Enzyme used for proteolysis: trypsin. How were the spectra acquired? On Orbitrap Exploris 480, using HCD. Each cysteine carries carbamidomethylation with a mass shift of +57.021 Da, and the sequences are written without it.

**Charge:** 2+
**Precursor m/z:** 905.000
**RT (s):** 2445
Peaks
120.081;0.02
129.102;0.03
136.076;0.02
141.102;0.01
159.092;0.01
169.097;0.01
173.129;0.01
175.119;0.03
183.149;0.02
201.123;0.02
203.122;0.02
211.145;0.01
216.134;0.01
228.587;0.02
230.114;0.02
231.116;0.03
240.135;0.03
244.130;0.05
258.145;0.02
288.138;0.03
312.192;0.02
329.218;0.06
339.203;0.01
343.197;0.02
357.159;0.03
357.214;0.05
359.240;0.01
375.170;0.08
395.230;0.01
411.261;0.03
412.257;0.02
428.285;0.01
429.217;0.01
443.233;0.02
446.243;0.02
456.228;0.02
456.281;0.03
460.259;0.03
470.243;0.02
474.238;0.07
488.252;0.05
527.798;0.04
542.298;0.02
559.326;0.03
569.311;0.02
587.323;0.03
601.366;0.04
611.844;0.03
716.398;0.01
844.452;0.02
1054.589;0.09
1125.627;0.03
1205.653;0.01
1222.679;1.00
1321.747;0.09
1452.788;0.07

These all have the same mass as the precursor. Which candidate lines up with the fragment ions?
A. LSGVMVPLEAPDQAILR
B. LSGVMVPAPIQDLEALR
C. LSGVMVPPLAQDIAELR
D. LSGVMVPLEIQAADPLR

It's B: LSGVMVPAPIQDLEALR.

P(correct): 99%
Interpreted peaks: 175.119 y1; 359.240 y3; 601.366 y5; 716.398 y6; 844.452 y7; 1054.589 y9; 527.798 y9++; 1125.627 y10; 1222.679 y11; 611.844 y11++; 1321.747 y12; 1452.788 y13; 201.123 b2; 258.145 b3; 357.214 b4; 488.252 b5; 587.323 b6; 1205.653 y11-NH3; 240.135 b3-H2O; 339.203 b4-H2O; 470.243 b5-H2O; 569.311 b6-H2O; 173.129 a2; 329.218 a4; 460.259 a5; 559.326 a6; 141.102 internal PA-CO; 169.097 internal PA; 183.149 internal PI-CO; 203.122 internal VM-CO; 211.145 internal PI; 231.116 internal VM; 244.130 internal SGV; 288.138 internal GVM; 375.170 internal SGVM